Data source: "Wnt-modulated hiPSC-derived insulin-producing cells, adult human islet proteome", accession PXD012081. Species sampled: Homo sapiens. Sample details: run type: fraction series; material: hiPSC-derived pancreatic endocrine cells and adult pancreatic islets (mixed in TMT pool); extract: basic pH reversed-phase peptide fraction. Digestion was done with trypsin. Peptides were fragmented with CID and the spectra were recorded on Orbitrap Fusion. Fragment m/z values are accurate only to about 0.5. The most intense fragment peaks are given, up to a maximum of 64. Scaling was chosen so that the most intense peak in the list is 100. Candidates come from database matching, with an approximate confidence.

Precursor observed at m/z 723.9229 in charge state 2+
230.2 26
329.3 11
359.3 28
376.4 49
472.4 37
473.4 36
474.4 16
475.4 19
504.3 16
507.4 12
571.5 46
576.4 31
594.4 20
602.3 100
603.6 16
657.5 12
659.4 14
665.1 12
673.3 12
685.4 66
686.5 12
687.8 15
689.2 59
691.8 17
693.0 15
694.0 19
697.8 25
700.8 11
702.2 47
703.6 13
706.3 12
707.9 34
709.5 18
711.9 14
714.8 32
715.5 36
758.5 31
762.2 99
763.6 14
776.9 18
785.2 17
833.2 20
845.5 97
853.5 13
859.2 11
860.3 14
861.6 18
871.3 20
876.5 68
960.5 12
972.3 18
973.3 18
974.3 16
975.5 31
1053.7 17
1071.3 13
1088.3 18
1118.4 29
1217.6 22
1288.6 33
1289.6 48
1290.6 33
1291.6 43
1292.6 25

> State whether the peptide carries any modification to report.
Yes, the following: a TMT 6/10/11-plex tag on the N-terminus and a TMT 6/10/11-plex tag on K9.

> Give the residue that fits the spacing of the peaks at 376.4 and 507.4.
The gap amounts to 131.0; the matching residue is methionine (M) at residue mass 131.0.

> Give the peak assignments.
359.3 is b1, 376.4 is y1, 472.4 is b2, 507.4 is y2, 571.5 is b3, 594.4 is y3, 685.4 is b4, 686.5 is b4 isotope, 714.8 is p-18^2+, 762.2 is y5, 853.5 is b6, 876.5 is y6, 975.5 is y7, 1053.7 is b8-18

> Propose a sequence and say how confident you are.
* (tmt)-ELVNPASMK(tmt), probability 99%

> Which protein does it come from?
Membrane-bound transcription factor site-1 protease (MBTPS1, Q14703), residues 435 to 443.